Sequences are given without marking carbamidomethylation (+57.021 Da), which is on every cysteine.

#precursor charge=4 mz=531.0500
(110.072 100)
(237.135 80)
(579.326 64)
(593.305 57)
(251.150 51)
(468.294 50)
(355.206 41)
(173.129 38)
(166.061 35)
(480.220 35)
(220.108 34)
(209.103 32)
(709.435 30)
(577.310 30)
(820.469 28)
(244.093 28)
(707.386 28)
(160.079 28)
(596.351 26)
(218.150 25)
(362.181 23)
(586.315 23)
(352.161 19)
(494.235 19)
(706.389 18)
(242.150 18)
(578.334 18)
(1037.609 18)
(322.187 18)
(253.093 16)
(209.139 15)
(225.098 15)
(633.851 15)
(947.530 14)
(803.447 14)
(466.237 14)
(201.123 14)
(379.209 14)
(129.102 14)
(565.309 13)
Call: VHDQLLQLHSIQLQLHAK
How sure: 90%
Runners-up: nothing close
Molecular formula: C95H157N29O26 | Calculated mass: 2120.1855 Da | Error: -6.9 ppm | From protein: Golgi-associated PDZ and coiled-coil motif-containing protein (GOPC, Q9HD26) | Location: 119-136 | Organism: Homo sapiens | Residues whose order the peaks leave open: V1-H2, Q7-L8, I11-Q12, A17-K18
Peak assignments: {"218.15": "y2", "355.21": "y3", "468.29": "y4", "596.35": "y5", "709.44": "y6", "1037.61": "y9", "237.14": "b2", "352.16": "b3", "480.22": "b4", "593.31": "b5", "706.39": "b6", "947.53": "b8", "586.32": "b10²⁺", "129.10": "y1-H2O", "201.12": "y2-NH3", "579.33": "y5-NH3", "820.47": "y7-NH3", "577.31": "b10-H2O²⁺", "633.85": "b11-H2O²⁺", "209.14": "a2", "565.31": "a5", "209.10": "int(HA)", "225.10": "int(HS)", "242.15": "int(QL)", "244.09": "int(DQ)", "251.15": "int(LH)", "253.09": "int(HD)", "322.19": "int(LHA)", "379.21": "int(QLH)", "466.24": "int(QLHS)", "494.24": "int(HDQL)", "110.07": "imm. H"}

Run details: The material is from Homo sapiens. Fragmentation was carried out by HCD.